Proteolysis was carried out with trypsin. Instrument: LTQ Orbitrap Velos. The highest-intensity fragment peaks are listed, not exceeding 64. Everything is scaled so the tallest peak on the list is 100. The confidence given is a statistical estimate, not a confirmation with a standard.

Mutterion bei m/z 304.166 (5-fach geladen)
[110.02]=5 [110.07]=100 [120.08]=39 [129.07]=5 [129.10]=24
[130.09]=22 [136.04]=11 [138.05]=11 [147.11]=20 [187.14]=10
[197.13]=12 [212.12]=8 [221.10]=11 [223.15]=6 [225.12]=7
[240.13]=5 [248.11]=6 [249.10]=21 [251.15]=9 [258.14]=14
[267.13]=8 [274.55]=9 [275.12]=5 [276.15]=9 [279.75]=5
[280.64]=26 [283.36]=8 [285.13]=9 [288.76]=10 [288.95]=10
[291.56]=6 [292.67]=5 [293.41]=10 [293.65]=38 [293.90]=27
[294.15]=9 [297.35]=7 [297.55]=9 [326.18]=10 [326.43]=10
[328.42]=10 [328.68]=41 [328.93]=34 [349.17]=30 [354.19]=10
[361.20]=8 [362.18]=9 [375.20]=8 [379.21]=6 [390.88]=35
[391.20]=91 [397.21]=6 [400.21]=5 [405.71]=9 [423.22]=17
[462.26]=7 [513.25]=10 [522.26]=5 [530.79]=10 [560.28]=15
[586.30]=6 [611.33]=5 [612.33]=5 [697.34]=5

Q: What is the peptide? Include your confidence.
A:
  NTIQHLIHHFEK (confidence 99%)

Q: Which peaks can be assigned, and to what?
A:
- 110.07: imm. H
- 120.08: imm. F
- 129.10: y1-H2O
- 130.09: y1-NH3
- 147.11: y1
- 212.12: y3^2
- 258.14: y2-H2O
- 276.15: y2
- 280.64: y4^2
- 349.17: y5^2
- 354.19: b6^2
- 379.21: int(IQH)
- 405.71: y6^2
- 423.22: y3
- 462.26: y7^2
- 530.79: y8^2
- 560.28: y4
- 586.30: y9-NH3^2
- 612.33: b10-H2O^2
- 697.34: y5

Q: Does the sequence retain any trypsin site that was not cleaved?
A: Zero missed sites.

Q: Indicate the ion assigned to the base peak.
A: The ion at m/z 110.07 is imm. H, corresponding to the immonium ion of histidine.

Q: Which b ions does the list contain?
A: b6.